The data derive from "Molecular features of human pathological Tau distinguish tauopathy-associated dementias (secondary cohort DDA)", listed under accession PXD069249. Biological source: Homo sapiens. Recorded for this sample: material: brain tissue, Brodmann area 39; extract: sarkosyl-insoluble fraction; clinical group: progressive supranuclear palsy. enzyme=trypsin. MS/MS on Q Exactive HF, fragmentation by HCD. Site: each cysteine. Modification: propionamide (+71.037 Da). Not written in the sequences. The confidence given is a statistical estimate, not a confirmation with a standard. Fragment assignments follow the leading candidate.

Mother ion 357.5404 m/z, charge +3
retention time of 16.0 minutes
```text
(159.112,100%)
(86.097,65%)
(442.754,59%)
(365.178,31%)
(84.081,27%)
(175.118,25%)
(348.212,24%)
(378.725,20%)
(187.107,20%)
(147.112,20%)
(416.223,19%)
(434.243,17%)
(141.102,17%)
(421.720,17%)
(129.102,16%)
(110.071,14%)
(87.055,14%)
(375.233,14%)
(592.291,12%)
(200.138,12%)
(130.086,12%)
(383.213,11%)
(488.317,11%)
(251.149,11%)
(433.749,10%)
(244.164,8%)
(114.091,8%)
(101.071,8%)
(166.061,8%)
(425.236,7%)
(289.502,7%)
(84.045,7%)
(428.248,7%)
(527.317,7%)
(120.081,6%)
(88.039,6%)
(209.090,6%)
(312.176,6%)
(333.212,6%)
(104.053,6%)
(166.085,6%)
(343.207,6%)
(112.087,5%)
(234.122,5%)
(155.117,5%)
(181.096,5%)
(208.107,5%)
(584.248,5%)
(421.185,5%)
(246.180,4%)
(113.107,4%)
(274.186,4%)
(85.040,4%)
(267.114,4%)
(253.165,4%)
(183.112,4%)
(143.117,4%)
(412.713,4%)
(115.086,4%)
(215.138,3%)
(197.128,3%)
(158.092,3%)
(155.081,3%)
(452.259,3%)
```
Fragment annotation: 175.118 is y1; 416.223 is y4; 343.207 is y6++; 378.725 is y7++; 442.754 is y8++; 187.107 is b2; 158.092 is y1-NH3; 433.749 is y8-H2O++; 434.243 is y8-NH3++; 159.112 is a2; 155.081 is internal PG; 84.045 is imm. Q-NH3; 86.097 is imm. L/I; 101.071 is imm. Q; 112.087 is imm. R-NH3
Peptide: SVQALRPGSR [99%]
Modifications: none | Theoretical neutral mass: 1069.5992 Da | Mass error: +0.1 ppm | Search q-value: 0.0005 | From protein: Tenascin-R (TNR, Q92752) | Position in protein: 560-569 | Protein's organism: Homo sapiens | Termini: one end was not made by the enzyme